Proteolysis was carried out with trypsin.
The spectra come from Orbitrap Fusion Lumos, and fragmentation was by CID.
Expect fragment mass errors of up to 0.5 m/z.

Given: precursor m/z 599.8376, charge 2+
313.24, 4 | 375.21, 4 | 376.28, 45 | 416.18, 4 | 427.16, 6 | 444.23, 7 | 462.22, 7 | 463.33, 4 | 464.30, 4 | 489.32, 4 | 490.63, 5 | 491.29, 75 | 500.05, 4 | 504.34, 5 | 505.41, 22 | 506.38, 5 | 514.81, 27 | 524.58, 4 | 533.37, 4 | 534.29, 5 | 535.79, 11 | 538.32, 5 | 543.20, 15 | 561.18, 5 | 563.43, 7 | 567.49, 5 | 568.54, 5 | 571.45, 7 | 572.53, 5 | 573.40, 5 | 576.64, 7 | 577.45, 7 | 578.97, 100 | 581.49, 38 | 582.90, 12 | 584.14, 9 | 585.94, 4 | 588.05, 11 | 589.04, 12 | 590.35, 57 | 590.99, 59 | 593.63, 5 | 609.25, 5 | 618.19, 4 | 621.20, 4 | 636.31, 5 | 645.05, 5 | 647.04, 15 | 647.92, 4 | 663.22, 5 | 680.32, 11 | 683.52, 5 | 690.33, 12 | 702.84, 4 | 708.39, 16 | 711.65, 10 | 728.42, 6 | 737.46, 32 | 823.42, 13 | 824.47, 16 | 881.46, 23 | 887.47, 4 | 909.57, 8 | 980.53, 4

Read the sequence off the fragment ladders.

Taking the precursor at m/z 599.8376 with its charge of 2+, we get a neutral mass of 1197.661 Da.

y series (read from the C-terminus; start 19.018, water plus a proton):
y1 376.28: +357.26 = K(+229.16)
y2 491.29: +115.01 = D
y3 590.35: +99.06 = V
y4 737.46: +147.11 = F
y5 824.47: +87.01 = S
y6 881.46: +56.99 = G
Beyond the last y ion, up to the whole peptide (MH+): 317.21 = a gap, perhaps M + W

Reading from the N-terminal end, the b series starts at a proton (1.007):
b? 375.21: +374.20 = residues not identified by this step
b? 462.22: +87.01 = S
b? 609.25: +147.03 = F
b? 708.39: +99.14 = V
b? 823.42: +115.03 = D
Step from the final b ion to the whole peptide (MH+ - H2O): 357.24 = K(+229.16)

Combined: <317.21>GSFVDK(tmt). These steps give only the mass of each gap.

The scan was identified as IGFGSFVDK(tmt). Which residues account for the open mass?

IGF weighs 317.174, for the gap of 317.21.
The peptide's calculated mass is 1197.660 Da.

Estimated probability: 90%
Other candidates: LGFGSFVDK(tmt) [5%]
What each peak is (first sequence): b4 375.21; y1 376.28; b5-H2O 444.23; b5 462.22; y2 491.29; y7++ 514.81; y8++ 543.20; y3-NH3 573.40; y3 590.35; parent-H2O++ 590.99; b6 609.25; b7-H2O 690.33; b7 708.39; y4 737.46; b8 823.42; y5 824.47; y6 881.46